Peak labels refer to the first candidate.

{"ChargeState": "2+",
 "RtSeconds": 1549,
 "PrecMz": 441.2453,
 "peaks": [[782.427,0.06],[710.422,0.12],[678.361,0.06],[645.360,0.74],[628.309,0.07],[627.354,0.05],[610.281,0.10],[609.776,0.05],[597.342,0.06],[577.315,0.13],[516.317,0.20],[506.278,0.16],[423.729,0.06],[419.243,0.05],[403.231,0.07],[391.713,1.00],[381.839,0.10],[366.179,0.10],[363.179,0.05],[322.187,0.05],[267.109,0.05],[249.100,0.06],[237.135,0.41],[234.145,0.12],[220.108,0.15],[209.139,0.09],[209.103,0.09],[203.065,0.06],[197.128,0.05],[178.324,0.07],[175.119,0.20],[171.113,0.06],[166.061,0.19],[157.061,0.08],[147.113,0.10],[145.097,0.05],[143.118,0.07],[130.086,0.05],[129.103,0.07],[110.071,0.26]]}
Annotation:
175.119	y1
403.231	y3
516.317	y4
645.360	y5
391.713	y6++
237.135	b2
366.179	b3
627.354	y5-H2O
209.139	a2
249.100	internal-HE-H2O
267.109	internal-HE
110.071	imm. H
Candidate: VHELLDR - 0.95
Modified residues: none; Mass error: -0.7 ppm; Bonds covered: 5 of 6; Order not fixed by the main ion series: L5-D6

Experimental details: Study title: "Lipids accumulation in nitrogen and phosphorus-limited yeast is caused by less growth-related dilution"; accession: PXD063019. The study's record names Yarrowia lipolytica and Rhodotorula toruloides. Sample conditions: strain: IFO0880; material: cells; method: label-free data-dependent acquisition, Orbitrap Fusion Lumos. enzyme=trypsin. Precursors were fragmented using HCD.